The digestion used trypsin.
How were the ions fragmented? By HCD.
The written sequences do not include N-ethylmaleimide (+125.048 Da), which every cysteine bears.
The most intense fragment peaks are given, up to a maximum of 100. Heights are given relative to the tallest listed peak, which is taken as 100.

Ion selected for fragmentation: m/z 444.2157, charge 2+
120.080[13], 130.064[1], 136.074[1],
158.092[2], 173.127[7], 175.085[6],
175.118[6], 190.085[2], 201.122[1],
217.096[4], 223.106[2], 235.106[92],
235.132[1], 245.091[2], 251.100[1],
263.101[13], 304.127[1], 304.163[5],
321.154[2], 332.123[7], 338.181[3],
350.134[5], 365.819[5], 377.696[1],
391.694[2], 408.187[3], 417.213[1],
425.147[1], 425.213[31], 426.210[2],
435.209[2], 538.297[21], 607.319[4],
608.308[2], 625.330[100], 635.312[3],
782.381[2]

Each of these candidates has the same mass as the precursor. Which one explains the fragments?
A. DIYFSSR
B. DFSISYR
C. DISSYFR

DFSISYR, choice B. b and y ions with a match: 1 for A, 7 for B and 1 for C.

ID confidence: near certain, 99%
Peaks accounted for: 120.080 (immonium F), 136.074 (immonium Y), 158.092 (y(1)-17), 173.127 (internal-SI-28), 175.118 (y(1)), 201.122 (internal-SI), 223.106 (internal-SY-28), 235.106 (a(2)), 245.091 (b(2)-18), 251.100 (internal-SY), 263.101 (b(2)), 304.163 (y(5)-18(2+)), 321.154 (y(2)-17), 332.123 (b(3)-18), 338.181 (y(2)), 350.134 (b(3)), 377.696 (y(6)-18(2+)), 408.187 (y(3)-17), 425.213 (y(3)), 435.209 (p-18(2+)), 538.297 (y(4)), 607.319 (y(5)-18), 608.308 (y(5)-17), 625.330 (y(5))